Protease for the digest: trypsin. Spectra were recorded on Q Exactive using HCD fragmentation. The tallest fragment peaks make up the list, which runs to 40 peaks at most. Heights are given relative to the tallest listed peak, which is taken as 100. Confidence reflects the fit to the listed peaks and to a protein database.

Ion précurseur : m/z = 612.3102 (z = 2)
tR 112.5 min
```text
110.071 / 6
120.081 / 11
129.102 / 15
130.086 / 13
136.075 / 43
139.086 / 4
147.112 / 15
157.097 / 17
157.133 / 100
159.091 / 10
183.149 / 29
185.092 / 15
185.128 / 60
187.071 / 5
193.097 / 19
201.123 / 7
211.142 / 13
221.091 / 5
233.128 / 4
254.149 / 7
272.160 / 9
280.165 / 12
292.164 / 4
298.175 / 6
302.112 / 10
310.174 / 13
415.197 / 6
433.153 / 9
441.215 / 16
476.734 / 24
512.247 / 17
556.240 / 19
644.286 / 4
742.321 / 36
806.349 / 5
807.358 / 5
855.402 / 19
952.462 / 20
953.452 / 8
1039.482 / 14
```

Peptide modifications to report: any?
No.

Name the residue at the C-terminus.
K = lysine.

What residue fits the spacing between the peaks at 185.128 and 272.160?
It works out to 87.032, which fits serine (S) (residue mass 87.032).

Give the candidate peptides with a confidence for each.
ALSPLWDMYK 0.99

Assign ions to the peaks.
147.11  y1
310.17  y2
441.22  y3
556.24  y4
742.32  y5
855.40  y6
952.46  y7
476.73  y7++
1039.48  y8
185.13  b2
272.16  b3
129.10  y1-H2O
130.09  y1-NH3
292.16  y2-H2O
254.15  b3-H2O
157.13  a2
157.10  internal-SP-CO
183.15  internal-PL-CO
185.09  internal-SP
201.12  internal-LS
211.14  internal-PL
280.17  internal-LSP-H2O
298.18  internal-LSP
302.11  internal-WD
415.20  internal-LWD
433.15  internal-WDM
512.25  internal-PLWD
806.35  internal-PLWDMY
136.08  imm Y
159.09  imm W

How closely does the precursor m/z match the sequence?
The computed m/z is 612.3101; the error is therefore +0.2 ppm.

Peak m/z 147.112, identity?
Identity of m/z 147.112: y1 - the last residue (K), charge 1+.

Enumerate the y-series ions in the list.
y1, y2, y3, y4, y5, y6, y7 and y8.